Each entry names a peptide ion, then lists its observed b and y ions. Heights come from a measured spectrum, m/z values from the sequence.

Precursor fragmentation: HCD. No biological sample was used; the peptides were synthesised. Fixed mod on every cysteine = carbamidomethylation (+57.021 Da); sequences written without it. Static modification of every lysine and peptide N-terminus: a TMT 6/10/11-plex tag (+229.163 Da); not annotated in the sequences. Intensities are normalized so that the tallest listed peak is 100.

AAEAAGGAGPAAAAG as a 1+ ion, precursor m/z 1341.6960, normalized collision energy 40
147.076 = 2 = y_2,
301.207 = 46 = b_1,
372.244 = 42 = b_2,
501.287 = 100 = b_3,
572.324 = 56 = b_4,
643.361 = 27 = b_5,
700.383 = 25 = b_6,
757.404 = 33 = b_7,
828.441 = 15 = b_8,
885.463 = 15 = b_9,
982.516 = 1 = b_10,
1053.553 = 3 = b_11,
1124.590 = 1 = b_12

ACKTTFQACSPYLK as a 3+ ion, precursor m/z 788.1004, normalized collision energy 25
301.207 = 6 = b_1,
375.242 = 11 = y_4++,
376.276 = 31 = y_1,
409.752 = 2 = b_3++,
418.758 = 7 = y_5++,
460.275 = 3 = b_4++,
489.360 = 11 = y_2,
498.773 = 2 = y_6++,
510.799 = 8 = b_5++,
584.333 = 20 = b_6++,
648.363 = 56 = b_7++,
652.423 = 8 = y_3,
683.881 = 56 = b_8++,
749.476 = 78 = y_4,
763.897 = 59 = b_9++,
807.413 = 100 = b_10++,
836.508 = 35 = y_5,
937.471 = 17 = b_12++,
951.532 = 4 = y_12++,
994.013 = 17 = b_13++,
996.539 = 23 = y_6,
1020.591 = 4 = b_5,
1031.547 = 9 = y_13++,
1067.576 = 33 = y_7,
1167.660 = 3 = b_6,
1195.634 = 8 = y_8,
1295.718 = 3 = b_7,
1342.703 = 5 = y_9,
1613.818 = 3 = b_10

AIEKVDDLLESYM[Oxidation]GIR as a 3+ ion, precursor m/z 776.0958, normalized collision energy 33
175.119 = 19 = y_1,
288.203 = 1 = y_2,
301.207 = 13 = b_1,
345.224 = 5 = y_3,
414.291 = 8 = b_2,
450.800 = 9 = b_4++,
500.334 = 9 = b_5++,
543.334 = 9 = b_3,
557.847 = 73 = b_6++,
615.361 = 100 = b_7++,
671.903 = 30 = b_8++,
728.445 = 26 = b_9++,
742.355 = 5 = y_6,
792.966 = 33 = b_10++,
836.482 = 20 = b_11++,
871.398 = 2 = y_7,
892.477 = 2 = y_13++,
918.014 = 3 = b_12++,
956.998 = 3 = y_14++,
984.482 = 3 = y_8,
991.531 = 1 = b_13++,
1013.540 = 4 = y_15++,
1020.042 = 4 = b_14++,
1076.584 = 5 = b_15++,
1097.566 = 8 = y_9,
1212.593 = 6 = y_10,
1327.620 = 1 = y_11

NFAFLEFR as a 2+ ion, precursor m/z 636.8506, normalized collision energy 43
175.119 = 65 = y_1,
322.187 = 100 = y_2,
344.213 = 43 = b_1,
451.230 = 4 = y_3,
491.282 = 37 = b_2,
562.319 = 68 = b_3,
564.314 = 5 = y_4,
709.387 = 53 = b_4,
711.382 = 5 = y_5,
782.420 = 7 = y_6,
822.471 = 14 = b_5,
929.488 = 6 = y_7,
951.514 = 8 = b_6

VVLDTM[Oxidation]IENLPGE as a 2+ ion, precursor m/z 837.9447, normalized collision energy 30
205.082 = 4 = y_2,
302.135 = 100 = y_3,
329.239 = 9 = b_1,
415.219 = 5 = y_4,
428.307 = 3 = b_2,
541.391 = 4 = b_3,
656.418 = 8 = b_4,
757.466 = 6 = b_5,
904.501 = 24 = b_6,
1017.585 = 9 = b_7,
1146.628 = 7 = b_8,
1260.671 = 14 = b_9,
1373.755 = 16 = b_10

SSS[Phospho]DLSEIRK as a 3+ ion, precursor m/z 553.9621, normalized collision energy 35
266.692 = 2 = y_2++,
317.202 = 5 = b_1,
323.234 = 80 = y_3++,
376.276 = 24 = y_1,
387.755 = 4 = y_4++,
404.234 = 2 = b_2,
431.271 = 8 = y_5++,
487.813 = 100 = y_6++,
545.327 = 15 = y_7++,
686.260 = 8 = b_4,
799.344 = 2 = b_5,
1015.418 = 2 = b_7

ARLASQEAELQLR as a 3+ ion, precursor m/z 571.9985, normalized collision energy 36
175.119 = 63 = y_1,
229.158 = 16 = b_2++,
285.700 = 2 = b_3++,
288.203 = 10 = y_2,
301.207 = 2 = b_1,
321.218 = 4 = b_4++,
364.734 = 8 = b_5++,
416.262 = 12 = y_3,
428.764 = 13 = b_6++,
457.308 = 1 = b_2,
493.285 = 41 = b_7++,
528.804 = 26 = b_8++,
593.325 = 100 = b_9++,
649.867 = 37 = b_10++,
658.388 = 34 = y_5,
707.394 = 1 = y_12++,
713.896 = 34 = b_11++,
728.462 = 3 = b_5,
729.425 = 41 = y_6,
770.438 = 9 = b_12++,
856.520 = 2 = b_6,
858.468 = 25 = y_7,
985.563 = 3 = b_7,
986.527 = 9 = y_8,
1073.559 = 7 = y_9,
1144.596 = 5 = y_10,
1185.642 = 8 = b_9,
1257.680 = 3 = y_11,
1298.727 = 4 = b_10,
1426.785 = 1 = b_11

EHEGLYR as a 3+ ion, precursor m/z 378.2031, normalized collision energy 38
175.119 = 36 = y_1,
226.137 = 4 = y_3++,
248.639 = 21 = b_2++,
313.161 = 8 = b_3++,
338.182 = 27 = y_2,
341.672 = 11 = b_4++,
359.213 = 100 = b_1,
387.698 = 2 = y_6++,
451.266 = 10 = y_3,
496.272 = 33 = b_2,
508.288 = 45 = y_4,
625.314 = 2 = b_3,
637.330 = 17 = y_5,
682.336 = 3 = b_4

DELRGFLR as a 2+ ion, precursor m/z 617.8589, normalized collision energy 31
175.119 = 61 = y_1,
288.203 = 5 = y_2,
345.197 = 38 = b_1,
372.216 = 2 = b_4++,
381.243 = 13 = y_6++,
435.271 = 2 = y_3,
445.764 = 100 = y_7++,
474.240 = 27 = b_2,
530.803 = 19 = b_7++,
743.425 = 12 = b_4,
761.478 = 15 = y_6,
800.446 = 3 = b_5,
890.521 = 22 = y_7,
947.515 = 5 = b_6,
1060.599 = 37 = b_7

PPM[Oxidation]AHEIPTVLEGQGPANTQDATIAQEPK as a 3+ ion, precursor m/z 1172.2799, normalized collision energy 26
376.276 = 7 = y_1,
454.729 = 7 = b_6++,
473.328 = 100 = y_2,
511.271 = 10 = b_7++,
602.371 = 27 = y_3,
610.321 = 7 = b_9++,
642.348 = 2 = b_4,
659.855 = 12 = b_10++,
716.397 = 12 = b_11++,
730.430 = 27 = y_4,
779.407 = 2 = b_5,
780.918 = 20 = b_12++,
801.467 = 73 = y_5,
809.429 = 7 = b_13++,
856.954 = 17 = y_14++,
873.458 = 20 = b_14++,
885.465 = 22 = y_15++,
901.969 = 24 = b_15++,
908.450 = 10 = b_6,
914.551 = 22 = y_6,
949.495 = 5 = y_16++,
950.495 = 10 = b_16++,
978.005 = 12 = y_17++,
986.014 = 12 = b_17++,
1015.599 = 17 = y_7,
1021.534 = 44 = b_7,
1043.035 = 15 = b_18++,
1086.636 = 15 = y_8,
1093.559 = 5 = b_19++,
1201.663 = 15 = y_9,
1215.102 = 5 = b_21++,
1219.634 = 5 = b_9,
1247.653 = 5 = y_22++,
1250.621 = 5 = b_22++,
1301.144 = 5 = b_23++,
1318.703 = 5 = b_10,
1329.721 = 10 = y_10,
1357.687 = 5 = b_24++,
1430.769 = 10 = y_11,
1431.787 = 15 = b_11,
1544.812 = 5 = y_12,
1560.829 = 5 = b_12,
1769.923 = 5 = y_15

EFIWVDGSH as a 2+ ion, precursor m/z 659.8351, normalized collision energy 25
156.077 = 100 = y_1,
243.109 = 18 = y_2,
300.130 = 59 = y_3,
359.213 = 7 = b_1,
415.157 = 28 = y_4,
506.281 = 7 = b_2,
514.226 = 4 = y_5,
619.365 = 25 = b_3,
700.305 = 6 = y_6,
805.445 = 20 = b_4,
904.513 = 24 = b_5,
1019.540 = 41 = b_6,
1076.561 = 14 = b_7,
1163.593 = 45 = b_8

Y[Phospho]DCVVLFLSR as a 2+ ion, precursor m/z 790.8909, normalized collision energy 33
175.119 = 100 = y_1,
262.151 = 22 = y_2,
375.235 = 15 = y_3,
473.200 = 14 = b_1,
522.303 = 22 = y_4,
588.227 = 51 = b_2,
635.388 = 29 = y_5,
734.456 = 16 = y_6,
748.257 = 11 = b_3,
833.524 = 7 = y_7,
847.326 = 32 = b_4,
946.394 = 44 = b_5,
993.555 = 41 = y_8,
1059.478 = 39 = b_6,
1108.582 = 12 = y_9,
1206.547 = 16 = b_7,
1319.631 = 6 = b_8,
1406.663 = 6 = b_9